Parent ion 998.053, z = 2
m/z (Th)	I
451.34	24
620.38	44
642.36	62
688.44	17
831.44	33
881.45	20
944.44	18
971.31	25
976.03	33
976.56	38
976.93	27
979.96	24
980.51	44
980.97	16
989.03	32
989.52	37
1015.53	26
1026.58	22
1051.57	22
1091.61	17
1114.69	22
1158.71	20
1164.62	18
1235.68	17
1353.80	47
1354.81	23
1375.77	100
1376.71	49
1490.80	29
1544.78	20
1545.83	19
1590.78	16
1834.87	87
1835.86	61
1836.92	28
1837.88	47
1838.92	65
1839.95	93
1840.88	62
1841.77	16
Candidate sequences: {"[TMTpro]-TVDNFVALATGEK[TMTpro], carrying a sodium ion in place of a proton (+21.982 Da) at an undetermined site": "90%"}
Fragment assignments: 1375.77 y10+, 642.36 y3-NH3+, 1376.71 y10+ iso1, 620.38 b3+, 980.51 b6+, 989.52 parent-H2O++, 831.44 y5+, 1490.80 y11+, 1015.53 y7+, 451.34 y1+, 1114.69 y8+, 1051.57 b7+, 881.45 b5+, 1544.78 b12+, 1545.83 b12+ iso1, 1164.62 b8+, 944.44 y6+, 1235.68 b9+, 688.44 y10++

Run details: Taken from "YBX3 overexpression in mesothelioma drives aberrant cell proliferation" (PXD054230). The biological material was derived from Homo sapiens. The peptides come from proteins digested with trypsin. Spectra from Orbitrap Fusion Lumos, fragmentation method CID. MS2 resolution: low (0.5 m/z tolerance).